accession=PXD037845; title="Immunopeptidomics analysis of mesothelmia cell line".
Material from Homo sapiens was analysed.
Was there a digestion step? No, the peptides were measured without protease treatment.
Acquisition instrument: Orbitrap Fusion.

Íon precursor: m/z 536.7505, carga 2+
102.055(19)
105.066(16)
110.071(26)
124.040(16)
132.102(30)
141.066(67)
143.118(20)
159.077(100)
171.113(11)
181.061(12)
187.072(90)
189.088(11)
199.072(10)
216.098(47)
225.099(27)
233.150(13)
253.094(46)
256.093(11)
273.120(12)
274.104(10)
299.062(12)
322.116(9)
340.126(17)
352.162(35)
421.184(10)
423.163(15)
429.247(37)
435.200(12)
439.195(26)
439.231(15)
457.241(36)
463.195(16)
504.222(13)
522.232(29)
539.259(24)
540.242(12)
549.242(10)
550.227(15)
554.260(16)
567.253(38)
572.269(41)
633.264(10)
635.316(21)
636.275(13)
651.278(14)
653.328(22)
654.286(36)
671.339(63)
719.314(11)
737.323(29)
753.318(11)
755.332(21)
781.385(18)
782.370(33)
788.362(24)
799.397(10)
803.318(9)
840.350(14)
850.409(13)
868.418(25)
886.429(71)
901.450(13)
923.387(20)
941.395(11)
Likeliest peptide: GESQVDHSTI (prob. 0.99)
Modified residues: none
Elemental formula: C43H69N13O19
Intensity explained: 61%
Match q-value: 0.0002
Residues the ladder does not order: G1-E2
Identified fragments:
102.055(19) immonium E
105.066(16) ?
110.071(26) immonium H
124.040(16) ?
132.102(30) y1
141.066(67) ?
143.118(20) ?
159.077(100) a2
171.113(11) ?
181.061(12) ?
187.072(90) b2
189.088(11) int ST
199.072(10) ?
216.098(47) int SQ
225.099(27) int HS
233.150(13) y2
253.094(46) int DH
256.093(11) b3-H2O
273.120(12) ?
274.104(10) b3
299.062(12) ?
322.116(9) int DHS-H2O
340.126(17) int DHS
352.162(35) int VDH
421.184(10) ?
423.163(15) ?
429.247(37) ?
435.200(12) y8-NH3^2
439.195(26) int VDHS
439.231(15) y4-H2O
457.241(36) y4
463.195(16) ?
504.222(13) ?
522.232(29) ?
539.259(24) ?
540.242(12) ?
549.242(10) ?
550.227(15) ?
554.260(16) y5-H2O
567.253(38) ?
572.269(41) y5
633.264(10) ?
635.316(21) ?
636.275(13) ?
651.278(14) ?
653.328(22) y6-H2O
654.286(36) ?
671.339(63) y6
719.314(11) ?
737.323(29) ?
753.318(11) b7
755.332(21) ?
781.385(18) y7-H2O
782.370(33) y7-NH3
788.362(24) ?
799.397(10) y7
803.318(9) ?
840.350(14) b8
850.409(13) ?
868.418(25) y8-H2O
886.429(71) y8
901.450(13) ?
923.387(20) b9-H2O
941.395(11) b9